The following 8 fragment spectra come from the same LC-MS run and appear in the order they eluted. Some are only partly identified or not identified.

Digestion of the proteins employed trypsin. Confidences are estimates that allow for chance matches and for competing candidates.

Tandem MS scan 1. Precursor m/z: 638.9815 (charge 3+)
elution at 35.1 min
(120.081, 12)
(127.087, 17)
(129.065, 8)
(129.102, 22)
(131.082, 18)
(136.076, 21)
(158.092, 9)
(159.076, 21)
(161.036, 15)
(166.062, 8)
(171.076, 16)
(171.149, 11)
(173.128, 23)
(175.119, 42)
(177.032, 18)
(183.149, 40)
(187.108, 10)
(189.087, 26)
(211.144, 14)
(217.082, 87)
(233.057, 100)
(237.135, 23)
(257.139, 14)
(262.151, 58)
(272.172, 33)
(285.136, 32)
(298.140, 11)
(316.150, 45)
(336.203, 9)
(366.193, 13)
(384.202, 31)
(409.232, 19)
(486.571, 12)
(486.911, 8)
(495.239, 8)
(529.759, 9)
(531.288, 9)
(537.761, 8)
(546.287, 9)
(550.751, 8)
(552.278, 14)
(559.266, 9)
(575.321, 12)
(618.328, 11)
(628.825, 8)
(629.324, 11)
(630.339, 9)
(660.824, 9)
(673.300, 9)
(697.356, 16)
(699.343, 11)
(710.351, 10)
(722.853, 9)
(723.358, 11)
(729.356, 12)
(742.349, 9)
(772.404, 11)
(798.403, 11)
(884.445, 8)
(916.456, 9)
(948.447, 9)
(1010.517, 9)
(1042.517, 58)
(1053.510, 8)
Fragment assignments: 175.119 y1, 262.151 y2, 618.328 y5, 559.266 y9(2+), 217.082 b2, 316.150 b3, 552.278 b5, 699.343 b6, 158.092 y1-17, 916.456 y8-64, 550.751 y9-17(2+), 742.349 y12-17(2+), 298.140 b3-18, 189.087 a2, 336.203 VVH internal, 384.202 VHF internal, 120.081 imm(F)
Best hit: TDVVHFVHTNM[+15.9949]AK[+43.0058]NSR - high, 85%; another sequence or form - very low, 15%
Bonds covered: 8 of 15 | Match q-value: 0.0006 | From protein: Ras2 (PTSG_04610, F2U7X6) | Taxon: Salpingoeca rosetta | Measured neutral mass: 1913.923 Da | Residues whose order the peaks leave open: T1-D2, V4-H5, H8-M11, A12-N14

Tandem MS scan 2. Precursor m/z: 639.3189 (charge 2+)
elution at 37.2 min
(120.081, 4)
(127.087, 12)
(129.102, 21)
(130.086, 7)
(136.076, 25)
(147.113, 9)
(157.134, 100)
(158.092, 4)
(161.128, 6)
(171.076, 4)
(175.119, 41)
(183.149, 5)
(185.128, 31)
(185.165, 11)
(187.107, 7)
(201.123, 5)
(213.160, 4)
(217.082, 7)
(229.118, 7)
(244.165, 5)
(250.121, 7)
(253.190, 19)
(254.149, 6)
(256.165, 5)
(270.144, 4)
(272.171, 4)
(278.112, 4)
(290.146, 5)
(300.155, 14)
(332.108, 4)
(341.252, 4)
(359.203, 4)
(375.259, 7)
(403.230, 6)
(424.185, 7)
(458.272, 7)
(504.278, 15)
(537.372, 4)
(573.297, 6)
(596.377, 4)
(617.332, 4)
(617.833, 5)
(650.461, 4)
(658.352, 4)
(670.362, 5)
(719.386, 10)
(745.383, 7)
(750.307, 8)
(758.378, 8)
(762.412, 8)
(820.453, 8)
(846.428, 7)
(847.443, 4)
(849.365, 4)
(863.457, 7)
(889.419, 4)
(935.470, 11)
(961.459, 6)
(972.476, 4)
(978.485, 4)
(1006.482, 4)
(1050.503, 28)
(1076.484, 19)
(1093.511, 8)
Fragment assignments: 175.119 y1, 290.146 y2, 403.230 y3, 504.278 y4, 762.412 y6, 863.457 y7, 978.485 y8, 1093.511 y9, 185.128 b2, 300.155 b3, 158.092 y1-17, 658.352 y5-17, 745.383 y6-17, 846.428 y7-17, 961.459 y8-17, 1076.484 y9-17, 157.134 a2, 201.123 ID-28 internal, 217.082 DT internal, 229.118 ID internal, 332.108 DDT internal
Best hit: AIDDTSK[+43.0058]TLDR - high, 90%
Bonds covered: 8 of 10 | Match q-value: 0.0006 | From protein: Cytosolic purine 5'-nucleotidase (PTSG_12614, F2UHD5) | Taxon: Salpingoeca rosetta | Measured neutral mass: 1276.623 Da | Residues whose order the peaks leave open: A1-I2, S6-K7

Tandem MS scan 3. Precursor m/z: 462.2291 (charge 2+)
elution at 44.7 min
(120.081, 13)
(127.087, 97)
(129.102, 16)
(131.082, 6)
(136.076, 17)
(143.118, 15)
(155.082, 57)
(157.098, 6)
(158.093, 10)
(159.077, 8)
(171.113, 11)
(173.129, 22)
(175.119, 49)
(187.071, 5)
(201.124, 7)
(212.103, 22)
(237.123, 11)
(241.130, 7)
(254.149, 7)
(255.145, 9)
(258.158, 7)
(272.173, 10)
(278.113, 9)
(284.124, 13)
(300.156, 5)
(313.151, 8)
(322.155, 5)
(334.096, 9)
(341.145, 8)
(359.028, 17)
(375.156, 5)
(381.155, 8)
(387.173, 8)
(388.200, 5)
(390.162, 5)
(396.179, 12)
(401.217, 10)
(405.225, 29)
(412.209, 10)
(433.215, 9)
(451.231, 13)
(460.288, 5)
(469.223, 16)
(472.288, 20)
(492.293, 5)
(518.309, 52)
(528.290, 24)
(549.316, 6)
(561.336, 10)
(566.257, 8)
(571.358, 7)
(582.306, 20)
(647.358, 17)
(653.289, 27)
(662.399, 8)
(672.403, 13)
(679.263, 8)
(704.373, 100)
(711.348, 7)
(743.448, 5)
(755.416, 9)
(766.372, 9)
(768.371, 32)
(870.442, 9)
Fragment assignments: 175.119 y1, 322.155 y2, 469.223 y3, 582.306 y4, 711.348 y5, 768.371 y6, 433.215 y7(2+), 155.082 b2, 212.103 b3, 341.145 b4, 158.093 y1-17, 258.158 y2-64, 405.225 y3-64, 518.309 y4-64, 704.373 y6-64, 401.217 y7-64(2+), 127.087 a2, 313.151 a4, 284.124 PGE internal, 300.156 GEL internal, 120.081 imm(F)
Best hit: GPGELFM[+15.9949]R as its M+1 isotope - very high, 99%
Bonds covered: 7 of 7 | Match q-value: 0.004 | From protein: non-specific protein-tyrosine kinase (PTSG_04679, F2U842) | Taxon: Salpingoeca rosetta | Measured neutral mass: 922.444 Da (M+1 peak) | Residues whose order the peaks leave open: none

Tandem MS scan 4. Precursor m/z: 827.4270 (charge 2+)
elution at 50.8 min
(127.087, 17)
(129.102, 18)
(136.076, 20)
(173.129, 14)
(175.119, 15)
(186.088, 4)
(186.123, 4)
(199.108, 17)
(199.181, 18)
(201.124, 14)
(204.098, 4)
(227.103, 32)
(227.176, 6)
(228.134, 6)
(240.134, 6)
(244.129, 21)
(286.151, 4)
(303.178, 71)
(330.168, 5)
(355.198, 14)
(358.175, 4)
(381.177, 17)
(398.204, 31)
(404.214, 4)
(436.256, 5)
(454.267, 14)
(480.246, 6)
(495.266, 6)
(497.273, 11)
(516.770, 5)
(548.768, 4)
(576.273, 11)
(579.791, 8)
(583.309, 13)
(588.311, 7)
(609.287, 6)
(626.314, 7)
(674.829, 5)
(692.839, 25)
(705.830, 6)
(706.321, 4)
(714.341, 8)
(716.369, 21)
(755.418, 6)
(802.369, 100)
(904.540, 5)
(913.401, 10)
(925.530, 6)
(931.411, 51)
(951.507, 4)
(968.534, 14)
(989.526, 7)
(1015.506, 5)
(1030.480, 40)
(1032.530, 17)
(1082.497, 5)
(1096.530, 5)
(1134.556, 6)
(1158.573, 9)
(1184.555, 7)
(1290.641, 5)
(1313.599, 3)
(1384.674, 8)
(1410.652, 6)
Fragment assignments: nothing assigned
Best hit: not identified
Measured neutral mass: 1652.839 Da

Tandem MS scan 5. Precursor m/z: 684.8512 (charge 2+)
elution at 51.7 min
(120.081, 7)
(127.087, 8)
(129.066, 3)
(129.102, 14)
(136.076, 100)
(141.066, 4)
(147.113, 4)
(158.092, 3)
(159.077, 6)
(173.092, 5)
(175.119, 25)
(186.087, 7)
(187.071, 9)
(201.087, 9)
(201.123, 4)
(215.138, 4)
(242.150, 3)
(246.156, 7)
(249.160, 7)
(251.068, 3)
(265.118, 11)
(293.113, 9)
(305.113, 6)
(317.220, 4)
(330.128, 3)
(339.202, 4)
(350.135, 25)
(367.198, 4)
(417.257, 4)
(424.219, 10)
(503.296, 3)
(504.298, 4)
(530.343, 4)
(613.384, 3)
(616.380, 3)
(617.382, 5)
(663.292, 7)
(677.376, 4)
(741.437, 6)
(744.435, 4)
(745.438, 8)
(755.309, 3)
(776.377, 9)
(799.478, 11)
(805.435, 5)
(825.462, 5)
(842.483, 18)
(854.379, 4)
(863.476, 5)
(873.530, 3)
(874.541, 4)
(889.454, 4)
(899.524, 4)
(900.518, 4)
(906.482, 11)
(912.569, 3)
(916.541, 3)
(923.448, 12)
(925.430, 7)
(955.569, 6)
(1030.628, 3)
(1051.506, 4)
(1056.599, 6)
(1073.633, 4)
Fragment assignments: 175.119 y1, 246.156 y2, 417.257 y3, 530.343 y4, 677.376 y5, 805.435 y6, 906.482 y7, 187.071 b2, 350.135 b3, 158.092 y1-17, 741.437 y6-64, 842.483 y7-64, 889.454 y7-17, 955.569 y8-64, 159.077 a2, 215.138 IT internal, 136.076 imm(Y)
Best hit: DAYITQM[+15.9949]IK[+43.0058]AR - high, 90%
Bonds covered: 9 of 10 | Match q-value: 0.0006 | Measured neutral mass: 1367.688 Da | Residues whose order the peaks leave open: D1-A2

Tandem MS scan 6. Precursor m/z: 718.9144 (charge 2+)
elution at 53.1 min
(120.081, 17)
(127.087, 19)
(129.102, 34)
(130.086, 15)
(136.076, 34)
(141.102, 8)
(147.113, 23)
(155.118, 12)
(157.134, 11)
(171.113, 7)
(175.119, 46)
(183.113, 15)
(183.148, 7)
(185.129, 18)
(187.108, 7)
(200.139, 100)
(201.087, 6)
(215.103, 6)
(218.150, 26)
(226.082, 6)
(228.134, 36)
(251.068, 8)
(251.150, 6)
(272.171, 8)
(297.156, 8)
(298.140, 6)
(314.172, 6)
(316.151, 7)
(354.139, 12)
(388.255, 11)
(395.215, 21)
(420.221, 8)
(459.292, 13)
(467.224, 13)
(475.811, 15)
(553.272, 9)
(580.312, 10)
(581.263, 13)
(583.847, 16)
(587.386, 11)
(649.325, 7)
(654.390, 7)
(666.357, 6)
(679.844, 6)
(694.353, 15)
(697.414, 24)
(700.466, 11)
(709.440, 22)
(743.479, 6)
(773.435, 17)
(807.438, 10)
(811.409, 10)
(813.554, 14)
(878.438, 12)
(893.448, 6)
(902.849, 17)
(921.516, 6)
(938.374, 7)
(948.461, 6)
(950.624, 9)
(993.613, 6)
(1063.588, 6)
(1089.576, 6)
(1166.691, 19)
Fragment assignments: 147.113 y1, 218.150 y2, 388.255 y4, 459.292 y5, 743.479 y7, 993.613 y9, 228.134 b2, 581.263 b5, 694.353 b6, 807.438 b7, 129.102 y1-18, 130.086 y1-17, 297.156 b3-18, 298.140 b3-17, 395.215 b7-18(2+), 1089.576 b10-17, 200.139 a2, 553.272 a5, 666.357 a6, 354.139 SEH internal, 467.224 ISEH internal
Best hit: NISEHLLK[+43.0058]AGLAK - low, 50%; [+43.0058]-NISEHLLKAGLAK - very low, 30%; another sequence or form - very low, 20%
From protein: Staphylococcal nuclease domain-containing protein 1 (PTSG_03616, F2U638) | Taxon: Salpingoeca rosetta | Measured neutral mass: 1435.814 Da

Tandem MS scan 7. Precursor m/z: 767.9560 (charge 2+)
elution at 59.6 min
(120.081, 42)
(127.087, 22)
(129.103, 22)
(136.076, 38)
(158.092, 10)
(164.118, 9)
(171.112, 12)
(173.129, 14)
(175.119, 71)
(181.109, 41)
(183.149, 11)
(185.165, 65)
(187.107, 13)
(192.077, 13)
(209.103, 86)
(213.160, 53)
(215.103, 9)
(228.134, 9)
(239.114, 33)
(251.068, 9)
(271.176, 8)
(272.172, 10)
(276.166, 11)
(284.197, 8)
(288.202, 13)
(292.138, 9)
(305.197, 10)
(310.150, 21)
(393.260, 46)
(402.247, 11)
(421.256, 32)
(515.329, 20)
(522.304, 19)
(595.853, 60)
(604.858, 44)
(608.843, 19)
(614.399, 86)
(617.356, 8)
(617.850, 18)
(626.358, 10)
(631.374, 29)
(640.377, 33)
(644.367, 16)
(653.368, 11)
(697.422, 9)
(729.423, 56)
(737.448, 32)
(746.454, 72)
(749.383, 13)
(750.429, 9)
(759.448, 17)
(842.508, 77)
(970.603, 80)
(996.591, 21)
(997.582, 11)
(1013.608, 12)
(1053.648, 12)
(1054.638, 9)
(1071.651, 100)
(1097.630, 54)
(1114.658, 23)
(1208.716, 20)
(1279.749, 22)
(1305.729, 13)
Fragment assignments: 175.119 y1, 288.202 y2, 402.247 y3, 515.329 y4, 614.399 y5, 729.423 y6, 842.508 y7, 1013.608 y8, 1114.658 y9, 626.358 y10(2+), 213.160 b2, 284.197 b3, 421.256 b4, 522.304 b5, 158.092 y1-17, 271.176 y2-17, 996.591 y8-17, 1097.630 y9-17, 617.356 y10-18(2+), 617.850 y10-17(2+), 1305.729 y11-17, 653.368 y11-17(2+), 185.165 a2, 393.260 a4, 759.448 prec-17(2+), 292.138 AHT-18 internal, 310.150 AHT internal
Best hit: VIAHTK[+43.0058]IDVLNLR - low, 55%; [+43.0058]-VIAHTKIDVLNLR - very low, 30%; another sequence or form - very low, 15%
Measured neutral mass: 1533.897 Da

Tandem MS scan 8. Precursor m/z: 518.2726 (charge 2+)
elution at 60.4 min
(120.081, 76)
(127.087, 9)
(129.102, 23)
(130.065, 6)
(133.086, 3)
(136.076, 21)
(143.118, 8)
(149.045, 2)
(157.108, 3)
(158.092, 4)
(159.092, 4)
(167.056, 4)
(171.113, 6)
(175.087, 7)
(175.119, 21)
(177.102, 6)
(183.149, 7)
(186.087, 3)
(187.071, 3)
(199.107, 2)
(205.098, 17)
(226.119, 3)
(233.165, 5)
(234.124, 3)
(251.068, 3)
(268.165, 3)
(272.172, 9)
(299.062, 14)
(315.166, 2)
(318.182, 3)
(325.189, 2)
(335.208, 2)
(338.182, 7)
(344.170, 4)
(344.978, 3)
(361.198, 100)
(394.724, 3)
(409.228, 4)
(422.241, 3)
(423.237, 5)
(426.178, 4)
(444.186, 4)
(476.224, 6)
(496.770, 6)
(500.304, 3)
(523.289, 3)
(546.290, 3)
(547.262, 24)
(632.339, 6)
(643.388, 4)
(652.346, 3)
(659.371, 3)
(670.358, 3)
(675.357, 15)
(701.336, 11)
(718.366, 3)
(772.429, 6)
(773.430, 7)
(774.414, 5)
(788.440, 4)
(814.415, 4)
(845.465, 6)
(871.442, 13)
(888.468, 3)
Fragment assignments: 175.119 y1, 361.198 y2, 476.224 y3, 547.262 y4, 718.366 y5, 888.468 y7, 205.098 b2, 318.182 b3, 675.357 b6, 338.182 b6(2+), 157.108 y1-18, 158.092 y1-17, 344.170 y2-17, 701.336 y5-17, 814.415 y6-17, 871.442 y7-17, 177.102 a2, 143.118 GL-28 internal, 171.113 GL internal, 187.071 AD internal, 120.081 imm(F), 159.092 imm(W)
Best hit: FGLK[+43.0058]ADWR - low, 45%; [+43.0058]-FGLKADWR - low, 40%; another sequence or form - very low, 15%
From protein: leucine--tRNA ligase (PTSG_10153, F2UQG4) | Taxon: Salpingoeca rosetta | Measured neutral mass: 1034.531 Da